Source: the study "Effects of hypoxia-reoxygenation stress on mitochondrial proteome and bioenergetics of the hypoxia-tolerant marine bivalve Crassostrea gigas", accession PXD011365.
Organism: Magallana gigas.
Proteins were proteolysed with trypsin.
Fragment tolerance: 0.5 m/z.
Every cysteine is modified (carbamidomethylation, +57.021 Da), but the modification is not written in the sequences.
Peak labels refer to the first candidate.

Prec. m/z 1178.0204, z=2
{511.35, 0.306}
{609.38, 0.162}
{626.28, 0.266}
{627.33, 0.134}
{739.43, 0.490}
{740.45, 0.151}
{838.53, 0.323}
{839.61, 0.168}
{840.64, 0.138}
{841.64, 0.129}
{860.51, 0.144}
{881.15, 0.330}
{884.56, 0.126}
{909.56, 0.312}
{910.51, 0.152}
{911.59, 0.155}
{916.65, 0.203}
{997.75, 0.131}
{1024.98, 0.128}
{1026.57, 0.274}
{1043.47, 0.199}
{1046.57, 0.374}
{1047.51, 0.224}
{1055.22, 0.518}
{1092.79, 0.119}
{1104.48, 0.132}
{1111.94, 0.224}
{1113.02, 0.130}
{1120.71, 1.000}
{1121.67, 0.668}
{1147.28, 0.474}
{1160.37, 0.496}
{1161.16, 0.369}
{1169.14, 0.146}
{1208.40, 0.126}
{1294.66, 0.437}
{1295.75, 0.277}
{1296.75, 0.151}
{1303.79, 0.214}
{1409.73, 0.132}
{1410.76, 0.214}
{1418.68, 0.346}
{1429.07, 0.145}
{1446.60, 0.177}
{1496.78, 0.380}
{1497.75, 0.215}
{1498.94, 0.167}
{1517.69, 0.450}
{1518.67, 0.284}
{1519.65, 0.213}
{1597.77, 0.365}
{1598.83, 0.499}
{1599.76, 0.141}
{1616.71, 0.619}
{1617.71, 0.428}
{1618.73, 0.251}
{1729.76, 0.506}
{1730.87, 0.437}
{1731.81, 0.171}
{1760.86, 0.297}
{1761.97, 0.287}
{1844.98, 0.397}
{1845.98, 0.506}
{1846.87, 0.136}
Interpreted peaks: y4 = 511.35; y5-17 = 609.38; y5 = 626.28; y5 13C = 627.33; y6 = 739.43; y6 13C = 740.45; y7 = 838.53; y7 13C = 839.61; y15^2 = 881.15; y8 = 909.56; y8 13C = 910.51; y16^2 = 916.65; y18^2 = 1026.57; b10-18 = 1043.47; y9 = 1046.57; y9 13C = 1047.51; y19^2 = 1055.22; y20^2 = 1120.71; precursor-18^2 = 1169.14; b11 = 1208.40; y11 = 1294.66; y11 13C = 1295.75; y12 = 1409.73; b13 = 1446.60; y13 = 1496.78; y13 13C = 1497.75; b14 = 1517.69; b14 13C = 1518.67; y14 = 1597.77; b15 = 1616.71; b15 13C = 1617.71; b16 = 1729.76; b16 13C = 1730.87; y15 = 1760.86; y15 13C = 1761.97
Putative peptide: DMGGYAYTSDFTHAVIDNLQH (99%)
PTMs: none | Formula: C103H147N27O35S | Theoretical neutral mass: 2354.0274 Da | Error: -0.5 ppm | Matched intensity: 61% | Bonds covered: 16 of 20 | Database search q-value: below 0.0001 | Observed mass: 2354.026 Da | Stretches of unproven order: G4-Y5, N18-H21